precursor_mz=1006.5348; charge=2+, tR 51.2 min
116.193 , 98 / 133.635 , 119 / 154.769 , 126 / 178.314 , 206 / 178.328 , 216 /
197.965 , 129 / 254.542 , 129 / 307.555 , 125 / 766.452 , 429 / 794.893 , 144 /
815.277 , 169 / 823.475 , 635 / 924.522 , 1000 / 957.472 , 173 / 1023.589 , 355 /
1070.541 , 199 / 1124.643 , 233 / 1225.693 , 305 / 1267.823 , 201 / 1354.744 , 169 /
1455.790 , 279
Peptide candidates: {"VVQTETETTVTGPPVGQLR": "90%"}
Formula: C86H146N24O31
Calculated mass: 2011.0586 Da
Share of listed intensity explained: 66%
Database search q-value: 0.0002
Precursor neutral mass: 2011.055 Da
Residues the ladder does not order: V1-E5, P13-R19
Identified fragments: 924.522 -> y9; 823.475 -> y8; 766.452 -> y7; 1023.589 -> y10; 1225.693 -> y12; 1455.790 -> y14; 1124.643 -> y11; 1070.541 -> b10-H2O; 1354.744 -> y13

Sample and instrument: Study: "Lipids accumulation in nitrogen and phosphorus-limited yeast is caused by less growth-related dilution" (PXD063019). Species listed for the study: Yarrowia lipolytica and Rhodotorula toruloides. Sample details: strain: IFO0880; material: cells; method: label-free data-dependent acquisition, Orbitrap Fusion Lumos. Enzyme: trypsin. Acquired with HCD fragmentation.